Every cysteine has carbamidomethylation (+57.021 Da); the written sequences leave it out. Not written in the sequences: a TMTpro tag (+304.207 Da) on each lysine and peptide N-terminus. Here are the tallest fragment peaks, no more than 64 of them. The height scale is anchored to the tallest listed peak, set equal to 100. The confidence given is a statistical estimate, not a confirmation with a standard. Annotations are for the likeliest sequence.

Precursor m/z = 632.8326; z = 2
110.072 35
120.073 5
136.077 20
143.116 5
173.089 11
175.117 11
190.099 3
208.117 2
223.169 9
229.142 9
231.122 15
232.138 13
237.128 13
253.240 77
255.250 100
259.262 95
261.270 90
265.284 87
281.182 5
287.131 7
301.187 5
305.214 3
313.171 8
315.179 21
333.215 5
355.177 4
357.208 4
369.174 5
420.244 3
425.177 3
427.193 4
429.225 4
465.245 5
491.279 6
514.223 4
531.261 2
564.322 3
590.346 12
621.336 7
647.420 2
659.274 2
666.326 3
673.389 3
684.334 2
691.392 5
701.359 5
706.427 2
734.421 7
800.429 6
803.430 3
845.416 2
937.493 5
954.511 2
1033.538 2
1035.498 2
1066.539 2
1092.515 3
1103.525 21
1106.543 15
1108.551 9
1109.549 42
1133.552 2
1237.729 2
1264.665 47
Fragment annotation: 175.117 [y1 +R] | 232.138 [y2 +G] | 531.261 [y5 +SPD] | 701.359 [y7 +GL] | 800.429 [y8 +V] | 465.245 [b1 +C] | 564.322 [b2 +V] | 621.336 [b3 +G] | 734.421 [b4 +L] | 1033.538 [b7 +SPD] | 427.193 [y4-NH3] | 514.223 [y5-NH3] | 684.334 [y7-NH3] | 803.430 [b5-H2O] | 706.427 [a4] | 1264.665 [p] | 305.214 [cleaved tag]
Suggested sequence: CVGLSPDGR
Probability: 90%
PTMs: only the fixed ones
Matched intensity: 14%
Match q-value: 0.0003
Neutral mass: 1263.651 Da
Stretches of unproven order: S5-D7

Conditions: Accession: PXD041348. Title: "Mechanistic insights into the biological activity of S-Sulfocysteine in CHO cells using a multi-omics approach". The sample under study is from Cricetulus griseus. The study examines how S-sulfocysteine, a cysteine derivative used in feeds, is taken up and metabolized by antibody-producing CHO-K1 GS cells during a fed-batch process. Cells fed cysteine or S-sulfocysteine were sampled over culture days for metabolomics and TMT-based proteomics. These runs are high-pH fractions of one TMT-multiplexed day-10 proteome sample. Cell pellets lysed in RIPA, reduced/alkylated, on-bead trypsin digestion (KingFisher), TMTpro 16plex labeling, mixed, high-pH reversed-phase fractionation; nanoLC on Aurora C18 column with timsTOF Pro in DDA-PASEF positive mode. Experimental condition: run type: fraction series; strain: CHO-K1 GS; material: cells; extract: tryptic peptides, high pH reversed-phase fraction; fraction: fraction 2. Digested with trypsin. Tandem mass spectra were obtained on timsTOF Pro.